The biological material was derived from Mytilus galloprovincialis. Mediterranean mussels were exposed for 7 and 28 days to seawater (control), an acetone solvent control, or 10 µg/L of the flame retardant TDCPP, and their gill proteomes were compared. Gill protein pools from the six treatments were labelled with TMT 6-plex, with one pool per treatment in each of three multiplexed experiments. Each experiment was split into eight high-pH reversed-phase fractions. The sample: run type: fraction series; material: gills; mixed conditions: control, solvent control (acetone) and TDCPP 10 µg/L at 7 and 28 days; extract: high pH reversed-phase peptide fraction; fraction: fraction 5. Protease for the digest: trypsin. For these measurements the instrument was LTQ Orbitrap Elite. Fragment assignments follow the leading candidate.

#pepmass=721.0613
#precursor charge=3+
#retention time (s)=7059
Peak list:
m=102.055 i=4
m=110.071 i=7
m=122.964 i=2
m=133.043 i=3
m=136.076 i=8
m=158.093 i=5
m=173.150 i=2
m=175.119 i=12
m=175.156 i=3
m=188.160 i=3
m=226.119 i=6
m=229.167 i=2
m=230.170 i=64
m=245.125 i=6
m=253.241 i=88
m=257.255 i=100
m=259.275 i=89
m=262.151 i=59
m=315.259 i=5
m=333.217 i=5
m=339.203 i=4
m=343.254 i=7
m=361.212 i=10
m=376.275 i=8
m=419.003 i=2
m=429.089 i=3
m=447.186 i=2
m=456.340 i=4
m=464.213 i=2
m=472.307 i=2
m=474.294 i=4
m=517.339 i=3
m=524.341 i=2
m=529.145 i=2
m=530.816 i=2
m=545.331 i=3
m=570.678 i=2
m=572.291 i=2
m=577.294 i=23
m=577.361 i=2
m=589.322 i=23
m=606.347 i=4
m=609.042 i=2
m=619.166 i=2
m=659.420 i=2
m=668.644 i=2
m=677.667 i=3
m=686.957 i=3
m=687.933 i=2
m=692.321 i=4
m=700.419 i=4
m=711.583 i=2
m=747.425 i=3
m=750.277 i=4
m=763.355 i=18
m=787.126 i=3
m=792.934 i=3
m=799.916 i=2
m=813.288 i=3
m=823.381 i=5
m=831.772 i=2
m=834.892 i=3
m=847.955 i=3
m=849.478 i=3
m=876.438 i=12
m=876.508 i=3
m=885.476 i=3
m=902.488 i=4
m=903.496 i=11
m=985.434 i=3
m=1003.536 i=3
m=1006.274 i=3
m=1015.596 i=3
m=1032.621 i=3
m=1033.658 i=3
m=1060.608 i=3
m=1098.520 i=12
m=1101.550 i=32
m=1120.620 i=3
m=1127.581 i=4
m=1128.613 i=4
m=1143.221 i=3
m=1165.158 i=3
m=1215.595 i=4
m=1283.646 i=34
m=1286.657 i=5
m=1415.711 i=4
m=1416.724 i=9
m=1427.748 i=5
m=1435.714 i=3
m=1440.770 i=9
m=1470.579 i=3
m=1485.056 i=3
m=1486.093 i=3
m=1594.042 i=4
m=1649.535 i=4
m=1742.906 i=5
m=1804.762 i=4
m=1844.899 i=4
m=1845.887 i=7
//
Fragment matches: y1-17 158.093 | y1 175.119 | tag ion 230.170 | y2-17 245.125 | y2 262.151 | a1 333.217 | internal-PQI 339.203 | b1 361.212 | y4-17 447.186 | y4 464.213 | b2 474.294 | b5(2+) 530.816 | y5 577.294 | b3 589.322 | y6 692.321 | internal-LDK(tmt)N 700.419 | y7 763.355 | b10(2+) 792.934 | b11(2+) 849.478 | y8 876.438 | a5 1032.621 | b5 1060.608 | y10 1101.550 | y11 1215.595
Rank 1: (tmt)-MLDK(tmt)NPQIADLSDSR [confident]
Modified residues: a TMT 6/10/11-plex tag on the N-terminus and a TMT 6/10/11-plex tag on K4
Precursor error: +0.3 ppm